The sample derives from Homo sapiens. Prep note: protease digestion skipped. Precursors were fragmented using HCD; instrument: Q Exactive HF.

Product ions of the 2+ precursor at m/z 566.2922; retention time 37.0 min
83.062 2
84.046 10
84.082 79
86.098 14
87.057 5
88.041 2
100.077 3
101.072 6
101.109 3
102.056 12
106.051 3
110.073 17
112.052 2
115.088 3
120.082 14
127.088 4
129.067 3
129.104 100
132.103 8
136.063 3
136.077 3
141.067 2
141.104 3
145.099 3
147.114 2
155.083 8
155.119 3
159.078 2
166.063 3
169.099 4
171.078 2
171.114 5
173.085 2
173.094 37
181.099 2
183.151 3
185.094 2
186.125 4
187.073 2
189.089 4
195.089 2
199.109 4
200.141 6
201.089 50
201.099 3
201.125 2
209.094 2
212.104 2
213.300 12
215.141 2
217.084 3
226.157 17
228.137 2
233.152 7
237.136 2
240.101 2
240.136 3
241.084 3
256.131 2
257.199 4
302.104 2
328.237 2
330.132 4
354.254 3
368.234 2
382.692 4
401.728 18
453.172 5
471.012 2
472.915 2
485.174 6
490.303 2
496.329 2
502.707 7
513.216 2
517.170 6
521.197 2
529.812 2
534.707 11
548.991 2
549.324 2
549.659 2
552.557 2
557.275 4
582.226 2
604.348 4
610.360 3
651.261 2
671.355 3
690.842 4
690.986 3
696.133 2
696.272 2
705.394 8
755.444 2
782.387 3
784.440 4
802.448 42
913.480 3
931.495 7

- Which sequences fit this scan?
  AEEPTNRTTL
Estimated probability: 99%
Alternative assignments: none

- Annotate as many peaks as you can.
  84.046 (imm(E-H2O)), 86.098 (imm(L/I)), 87.057 (imm(N)), 102.056 (imm(E)), 132.103 (y1), 173.094 (a2), 201.089 (b2), 215.141 (y2-H2O), 233.152 (y2), 330.132 (b3), 401.728 (y7++), 490.303 (y4), 604.348 (y5), 671.355 (int. PTNRTT), 705.394 (y6), 784.440 (y7-H2O), 802.448 (y7), 913.480 (y8-H2O), 931.495 (y8)